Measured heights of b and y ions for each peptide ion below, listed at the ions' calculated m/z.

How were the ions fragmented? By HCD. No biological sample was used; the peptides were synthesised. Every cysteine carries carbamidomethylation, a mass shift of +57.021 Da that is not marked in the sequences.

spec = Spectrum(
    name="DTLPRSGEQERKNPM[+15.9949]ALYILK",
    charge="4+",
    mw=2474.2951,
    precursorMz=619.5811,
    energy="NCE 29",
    mass=np.array([147.113, 187.144, 217.082, 260.197, 373.281, 482.780, 536.344, 536.941, 540.636, 585.953, 609.632, 647.327, 649.428, 670.352, 699.360, 701.681, 716.053, 720.465, 739.376, 753.747, 756.382, 777.070, 856.416, 970.486, 1052.018, 1108.560]),
    h=np.array([0.771, 0.083, 0.271, 0.312, 0.042, 0.375, 0.104, 0.042, 0.062, 0.083, 0.146, 0.354, 0.062, 0.042, 0.083, 0.625, 1.000, 0.188, 0.458, 0.500, 0.458, 0.062, 0.104, 0.104, 0.188, 0.104]),
    ion=["y1+", "y3++", "b2+", "y2+", "y3+", "y8++", "y4+", "b14+++", "y13+++", "b15+++", "b16+++", "b17+++", "y5+", "b6+", "b12++", "b18+++", "y18+++", "y6+", "b19+++", "y19+++", "b13++", "b20+++", "b8+", "b17++", "b18++", "b19++"]
)

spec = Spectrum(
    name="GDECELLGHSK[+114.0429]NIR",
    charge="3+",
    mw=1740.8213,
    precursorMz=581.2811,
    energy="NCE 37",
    mass=np.array([173.056, 175.119, 288.203, 302.098, 402.246, 434.741, 463.252, 519.794, 576.336, 640.857, 644.384, 720.872, 731.416, 785.394, 868.475, 925.496, 1038.580, 1151.664, 1280.707]),
    h=np.array([0.330, 0.150, 0.080, 0.060, 0.090, 0.470, 0.540, 0.430, 0.220, 0.160, 0.250, 0.150, 0.830, 0.040, 0.260, 1.000, 0.380, 0.140, 0.040]),
    ion=["b2+", "y1+", "y2+", "b3+", "y3+", "y6++", "y7++", "y8++", "y9++", "y10++", "y4+", "y11++", "y5+", "y12++", "y6+", "y7+", "y8+", "y9+", "y10+"]
)

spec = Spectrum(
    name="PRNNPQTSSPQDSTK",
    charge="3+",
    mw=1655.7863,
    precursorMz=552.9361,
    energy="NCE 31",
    mass=np.array([147.113, 241.627, 248.160, 254.161, 290.154, 335.193, 338.169, 354.183, 368.204, 381.685, 404.707, 448.223, 450.219, 482.247, 491.739, 578.278, 588.281, 675.331, 707.358, 762.363, 780.374, 808.406, 849.395, 895.438, 950.443, 982.470, 1078.501]),
    h=np.array([0.050, 0.060, 0.040, 0.060, 0.260, 0.120, 0.410, 0.560, 0.040, 0.090, 0.200, 0.020, 0.120, 0.950, 0.030, 0.080, 0.160, 1.000, 0.260, 0.460, 0.050, 0.060, 0.710, 0.030, 0.870, 0.050, 0.040]),
    ion=["y1+", "b4++", "y2+", "b2+", "b5++", "y3+", "y6++", "b6++", "b3+", "y7++", "b7++", "b8++", "y4+", "b4+", "b9++", "y5+", "y11++", "y6+", "b6+", "y7+", "y14++", "b7+", "y8+", "b8+", "y9+", "b9+", "y10+"]
)

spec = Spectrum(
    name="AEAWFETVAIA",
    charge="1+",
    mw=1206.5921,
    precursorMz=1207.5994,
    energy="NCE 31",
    mass=np.array([201.087, 272.124, 458.203, 605.272, 734.314, 835.362, 934.430, 1005.468]),
    h=np.array([0.350, 1.000, 0.780, 0.670, 0.520, 0.400, 0.320, 0.320]),
    ion=["b2+", "b3+", "b4+", "b5+", "b6+", "b7+", "b8+", "b9+"]
)